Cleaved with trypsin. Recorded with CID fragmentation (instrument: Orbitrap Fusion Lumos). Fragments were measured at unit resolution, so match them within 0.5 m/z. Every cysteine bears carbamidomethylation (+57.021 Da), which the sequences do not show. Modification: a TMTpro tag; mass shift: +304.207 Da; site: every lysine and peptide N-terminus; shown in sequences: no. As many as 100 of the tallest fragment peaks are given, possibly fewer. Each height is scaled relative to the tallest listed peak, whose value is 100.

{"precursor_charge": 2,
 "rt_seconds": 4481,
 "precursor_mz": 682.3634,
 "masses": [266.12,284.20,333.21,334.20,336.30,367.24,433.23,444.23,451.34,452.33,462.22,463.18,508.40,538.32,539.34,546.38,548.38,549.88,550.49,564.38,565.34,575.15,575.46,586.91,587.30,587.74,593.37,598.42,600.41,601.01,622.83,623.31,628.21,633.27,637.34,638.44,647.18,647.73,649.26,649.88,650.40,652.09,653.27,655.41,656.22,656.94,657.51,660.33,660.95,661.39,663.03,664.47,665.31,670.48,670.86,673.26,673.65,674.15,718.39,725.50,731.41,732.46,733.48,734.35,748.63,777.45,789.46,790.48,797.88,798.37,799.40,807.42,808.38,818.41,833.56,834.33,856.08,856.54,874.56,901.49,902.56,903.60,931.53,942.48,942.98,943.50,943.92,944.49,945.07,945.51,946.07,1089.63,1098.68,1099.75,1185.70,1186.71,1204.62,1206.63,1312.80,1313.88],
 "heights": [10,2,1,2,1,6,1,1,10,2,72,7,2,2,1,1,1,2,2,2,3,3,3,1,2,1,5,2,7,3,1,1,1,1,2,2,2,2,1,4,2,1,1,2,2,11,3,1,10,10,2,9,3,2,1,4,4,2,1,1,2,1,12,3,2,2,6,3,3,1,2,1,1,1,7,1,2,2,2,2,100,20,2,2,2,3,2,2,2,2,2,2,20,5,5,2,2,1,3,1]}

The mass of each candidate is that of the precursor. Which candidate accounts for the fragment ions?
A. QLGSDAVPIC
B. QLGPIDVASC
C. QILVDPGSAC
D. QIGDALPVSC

Best fit: D
b and y ions with a match: 6 for A, 8 for B, 5 for C and 12 for D.

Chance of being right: 99%
Marked peaks: y2 266.12; y4 462.22; y4 M+1 463.18; b5 789.46; b5 M+1 790.48; b6 902.56; b6 M+1 903.60; b8 1098.68; b8 M+1 1099.75; b9 1185.70; b9 M+1 1186.71